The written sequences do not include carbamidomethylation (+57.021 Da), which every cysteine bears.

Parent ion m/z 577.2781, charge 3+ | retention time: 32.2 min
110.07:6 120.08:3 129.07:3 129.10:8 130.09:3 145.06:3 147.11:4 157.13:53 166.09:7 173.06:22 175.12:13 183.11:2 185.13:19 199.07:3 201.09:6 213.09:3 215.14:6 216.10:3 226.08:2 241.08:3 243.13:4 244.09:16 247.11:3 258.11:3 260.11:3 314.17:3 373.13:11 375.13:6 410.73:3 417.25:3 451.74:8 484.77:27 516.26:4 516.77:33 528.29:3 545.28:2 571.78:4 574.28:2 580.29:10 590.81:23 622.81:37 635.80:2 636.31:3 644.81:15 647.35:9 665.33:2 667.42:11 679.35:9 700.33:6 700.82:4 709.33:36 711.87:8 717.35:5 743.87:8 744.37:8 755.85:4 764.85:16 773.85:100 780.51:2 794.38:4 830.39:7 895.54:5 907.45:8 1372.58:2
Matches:
  DGAELPDPDRM[Oxidation]VVSGR (0.99)
Error: +1.4 ppm
Intensity explained: 37%
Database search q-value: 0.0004
Protein match: Cell adhesion molecule 2 (Cadm2, Q8BLQ9)
Residues: 264-279
Species: Mus musculus
Precursor neutral mass: 1728.812 Da
Peak assignments:
mz,ion
145.06,a2+
173.06,b2+
175.12,y1+
216.10,a3+
226.08,b3-H2O+
244.09,b3+
258.11,int. GAE
314.17,int. AEL
373.13,b4+
410.73,y7++
484.77,y9-CH4SO++
516.77,y9++
574.28,y10++
590.81,y11-CH4SO++
622.81,y11++
647.35,y12-CH4SO++
679.35,y12++
711.87,y13-CH4SO++
743.87,y13++
744.37,y13++ 13C

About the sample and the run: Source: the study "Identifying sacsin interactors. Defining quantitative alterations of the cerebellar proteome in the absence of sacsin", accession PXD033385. Species listed for the study: Homo sapiens and Mus musculus. Sample details: strain: C57BL/6; material: cerebellum; genotype: Sacs knockout; extract: whole tissue lysate (8 M urea); method: Orbitrap Exploris 480. Digestion was done with trypsin. Acquired with HCD fragmentation.